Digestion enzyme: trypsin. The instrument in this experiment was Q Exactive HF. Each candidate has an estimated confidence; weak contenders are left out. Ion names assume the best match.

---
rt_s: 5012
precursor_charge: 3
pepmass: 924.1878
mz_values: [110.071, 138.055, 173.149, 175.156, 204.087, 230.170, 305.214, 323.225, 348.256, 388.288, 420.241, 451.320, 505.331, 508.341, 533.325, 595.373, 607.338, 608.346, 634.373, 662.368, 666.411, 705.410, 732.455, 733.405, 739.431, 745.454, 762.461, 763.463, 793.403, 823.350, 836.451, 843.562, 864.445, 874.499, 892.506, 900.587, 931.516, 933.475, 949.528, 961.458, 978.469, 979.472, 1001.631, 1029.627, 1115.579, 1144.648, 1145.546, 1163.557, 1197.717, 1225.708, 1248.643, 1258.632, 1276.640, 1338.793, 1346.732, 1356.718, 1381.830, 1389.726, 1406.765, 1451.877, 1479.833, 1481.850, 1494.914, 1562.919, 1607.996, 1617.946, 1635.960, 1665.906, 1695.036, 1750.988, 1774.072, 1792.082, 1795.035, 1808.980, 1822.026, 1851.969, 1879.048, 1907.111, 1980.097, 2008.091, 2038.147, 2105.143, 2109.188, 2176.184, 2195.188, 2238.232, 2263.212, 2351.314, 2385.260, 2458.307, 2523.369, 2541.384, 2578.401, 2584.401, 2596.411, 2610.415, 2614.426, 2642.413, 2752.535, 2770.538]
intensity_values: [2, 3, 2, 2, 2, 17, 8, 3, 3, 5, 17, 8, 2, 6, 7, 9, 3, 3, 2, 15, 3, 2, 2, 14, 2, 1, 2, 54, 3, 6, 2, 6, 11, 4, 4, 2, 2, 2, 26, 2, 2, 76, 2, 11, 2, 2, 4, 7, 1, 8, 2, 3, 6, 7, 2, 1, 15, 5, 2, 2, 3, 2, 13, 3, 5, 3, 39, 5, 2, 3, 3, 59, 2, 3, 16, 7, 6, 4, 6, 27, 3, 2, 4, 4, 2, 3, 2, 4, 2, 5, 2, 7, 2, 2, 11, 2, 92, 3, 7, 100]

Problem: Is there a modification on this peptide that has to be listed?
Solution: Yes. The peptide carries the following: a TMTpro tag on the N-terminus, a TMTpro tag on K11 and a TMTpro tag on K18.

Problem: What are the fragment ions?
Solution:
parent: 2770.538
b6: 979.472
y12: 1792.082
y5: 763.463
b13: 2008.091
y7: 949.528
b1: 420.241
b11: 1822.026
b3: 662.368
y8: 1381.830
b4: 733.405
y9: 1494.914
b5: 864.445
y3: 595.373
whole tag: 305.214
y1: 451.320
b2: 533.325
b8: 1163.557
a13: 1980.097
y2: 508.341
internal PSILK(tmtpro): 843.562
b12: 1879.048
b9: 1276.640
b10: 1389.726
y10: 1607.996
y15: 2109.188
y6: 892.506
y13: 1907.111
y17: 2351.314
y6-H2O: 874.499
b15: 2176.184
b8-H2O: 1145.546
y16: 2238.232
y14: 2038.147
y4: 666.411
b9-H2O: 1258.632
y12-H2O: 1774.072
internal LK(tmtpro)GE: 732.455
y11: 1695.036
a3: 634.373
b14: 2105.143
b16: 2263.212
internal PSILK(tmtpro)G: 900.587
a9: 1248.643
a5: 836.451
b6-H2O: 961.458
y7-H2O: 931.516
a2: 505.331
a4: 705.410
y5-H2O: 745.454

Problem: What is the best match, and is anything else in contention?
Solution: (tmtpro)-DIEAMDPSILK(tmtpro)GEPASGK(tmtpro)
Confidence: 99%

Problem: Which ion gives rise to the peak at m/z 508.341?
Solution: That peak, m/z 508.341, is y2: the last 2 residues (GK), charge 1+.

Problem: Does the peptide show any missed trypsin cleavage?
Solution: Missed cleavages: 1; C-terminal to K11.

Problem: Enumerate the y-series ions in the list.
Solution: y1, y2, y3, y4, y5, y6, y7, y8, y9, y10, y11, y12, y13, y14, y15, y16 and y17.

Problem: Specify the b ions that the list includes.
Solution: b1, b2, b3, b4, b5, b6, b8, b9, b10, b11, b12, b13, b14, b15 and b16.